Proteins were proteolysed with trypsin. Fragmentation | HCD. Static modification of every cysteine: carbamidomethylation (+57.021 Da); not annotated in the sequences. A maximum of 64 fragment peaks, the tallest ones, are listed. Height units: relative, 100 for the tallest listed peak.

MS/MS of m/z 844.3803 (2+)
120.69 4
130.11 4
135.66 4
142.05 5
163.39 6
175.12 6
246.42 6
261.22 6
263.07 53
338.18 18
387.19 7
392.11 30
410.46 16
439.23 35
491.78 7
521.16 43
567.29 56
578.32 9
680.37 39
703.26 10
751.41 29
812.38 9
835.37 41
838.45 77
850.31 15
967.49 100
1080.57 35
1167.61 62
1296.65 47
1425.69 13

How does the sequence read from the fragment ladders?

Precursor m/z 844.3803 at 2+ works out to 1686.746 Da neutral mass.

In the y series, reading runs from the C-terminus and begins at water plus a proton (19.018):
y1 175.12: +156.10 = R
y2 338.18: +163.06 = Y
y3 439.23: +101.05 = T
y4 567.29: +128.06 = Q
y5 680.37: +113.08 = L/I
y6 751.41: +71.04 = A
y7 838.45: +87.04 = S
y8 967.49: +129.04 = E
y9 1080.57: +113.08 = L/I
y10 1167.61: +87.04 = S
y11 1296.65: +129.04 = E
y12 1425.69: +129.04 = E
Last y ion to whole peptide (MH+): 262.06 = tentatively D + M(+15.99), or M + M, order unknown

b series from the N-terminal end, starting value H+ (1.007):
b2 263.07: +262.06 = tentatively D + M(+15.99), or M + M, order unknown
b3 392.11: +129.04 = E
b4 521.16: +129.05 = E
b(n) 850.31: +329.15 = a gap, left open

Together the steps give (262.06 Da)EESLESALQTYR, with each open stretch written as its mass. Any L could be I.

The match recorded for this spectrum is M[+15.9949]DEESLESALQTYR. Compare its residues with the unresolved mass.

262.06: M[+15.9949]D, 262.062 by calculation
The whole peptide comes to 1686.741 Da, against 1686.746 measured.

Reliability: 0.99
Interpreted peaks:
175.12,y1
338.18,y2
439.23,y3
567.29,y4
680.37,y5
751.41,y6
838.45,y7
967.49,y8
1080.57,y9
1167.61,y10
1296.65,y11
1425.69,y12
263.07,b2
392.11,b3
521.16,b4
850.31,b7
703.26,b6-H2O
812.38,parent-CH4SO 2+
835.37,parent-H2O 2+